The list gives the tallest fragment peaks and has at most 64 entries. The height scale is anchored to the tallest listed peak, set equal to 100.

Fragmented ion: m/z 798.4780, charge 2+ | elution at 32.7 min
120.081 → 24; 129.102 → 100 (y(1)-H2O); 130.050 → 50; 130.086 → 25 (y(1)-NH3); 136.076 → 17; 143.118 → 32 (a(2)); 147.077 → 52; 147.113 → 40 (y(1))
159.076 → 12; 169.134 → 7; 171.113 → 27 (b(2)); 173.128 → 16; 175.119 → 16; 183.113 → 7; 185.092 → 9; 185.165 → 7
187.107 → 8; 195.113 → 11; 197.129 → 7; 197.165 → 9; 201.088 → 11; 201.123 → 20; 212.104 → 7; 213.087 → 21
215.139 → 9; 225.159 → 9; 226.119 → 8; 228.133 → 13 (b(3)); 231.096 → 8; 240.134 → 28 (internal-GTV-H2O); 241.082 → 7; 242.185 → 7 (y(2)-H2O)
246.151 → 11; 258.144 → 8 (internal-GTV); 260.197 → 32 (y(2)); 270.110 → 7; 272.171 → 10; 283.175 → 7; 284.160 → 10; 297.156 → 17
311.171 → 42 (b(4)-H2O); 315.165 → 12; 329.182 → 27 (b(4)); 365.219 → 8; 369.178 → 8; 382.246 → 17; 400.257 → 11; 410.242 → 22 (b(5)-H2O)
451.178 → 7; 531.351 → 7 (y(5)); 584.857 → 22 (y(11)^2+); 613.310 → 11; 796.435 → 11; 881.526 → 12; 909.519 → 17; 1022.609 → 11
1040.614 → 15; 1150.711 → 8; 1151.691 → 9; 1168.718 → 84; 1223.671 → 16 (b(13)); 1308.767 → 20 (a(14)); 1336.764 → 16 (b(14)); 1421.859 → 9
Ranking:
  GIGTVPVGRVETGIIK | firm, 99%
Modified residues: none
Precursor mass error: +0.5 ppm
Matched intensity: 42%
Cleavages seen: 8 of 15
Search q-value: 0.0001
Neutral mass: 1594.941 Da
Cleavage: one end was not made by the enzyme
Residues the ladder does not order: G1-I2, P6-E11, T12-G13

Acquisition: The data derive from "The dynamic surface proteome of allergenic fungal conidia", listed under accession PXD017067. The sample: organism: Alternaria alternata; material: resting conidia. Protein cleavage by trypsin. Source instrument: Q Exactive.